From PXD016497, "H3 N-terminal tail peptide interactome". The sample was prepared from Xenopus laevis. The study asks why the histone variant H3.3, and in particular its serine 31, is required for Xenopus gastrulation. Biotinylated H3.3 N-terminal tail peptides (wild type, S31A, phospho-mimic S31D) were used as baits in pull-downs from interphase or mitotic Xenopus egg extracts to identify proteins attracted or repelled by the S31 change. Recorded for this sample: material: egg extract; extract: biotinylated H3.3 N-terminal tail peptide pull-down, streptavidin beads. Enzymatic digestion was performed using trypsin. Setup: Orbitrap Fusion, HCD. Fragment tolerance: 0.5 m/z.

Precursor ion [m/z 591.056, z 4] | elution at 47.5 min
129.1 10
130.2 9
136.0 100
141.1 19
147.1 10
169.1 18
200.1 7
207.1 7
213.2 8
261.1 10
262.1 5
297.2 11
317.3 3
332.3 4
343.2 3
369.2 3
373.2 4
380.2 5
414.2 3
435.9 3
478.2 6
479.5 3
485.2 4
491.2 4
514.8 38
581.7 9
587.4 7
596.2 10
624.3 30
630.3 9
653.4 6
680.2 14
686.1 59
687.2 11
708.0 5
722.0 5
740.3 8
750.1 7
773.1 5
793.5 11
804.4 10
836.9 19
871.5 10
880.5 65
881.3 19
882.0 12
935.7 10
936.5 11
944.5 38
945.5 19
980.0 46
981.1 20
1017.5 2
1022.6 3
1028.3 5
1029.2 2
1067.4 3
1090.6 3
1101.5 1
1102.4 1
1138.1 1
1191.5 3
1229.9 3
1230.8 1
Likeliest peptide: AAYPAQSSSLRPEDELERLTK [0.99]
Modified residues: none
Backbone bonds with an ion: 8 of 20
Source protein: LIM domain containing preferred translocation partner in lipoma L homeolog isoform X1 (lpp.L, A0A1L8GA84)
Protein positions: 394-414
Measured neutral mass: 2360.195 Da
Order not shown by the fragments: A1-Y3, L10-E15, L16-T20
Interpreted peaks:
- 147.1: y1
- 380.2: y6^2
- 750.1: y12^2
- 836.9: y14^2
- 880.5: y15^2
- 587.4: y15^3
- 944.5: y16^2
- 630.3: y16^3
- 980.0: y17^2
- 686.1: y18^3
- 129.1: y1-18
- 343.2: y3-18
- 935.7: y16-18^2
- 680.2: b13^2 or y18-18^3
- 871.5: y7-17 or y15-18^2
- 136.0: immonium Y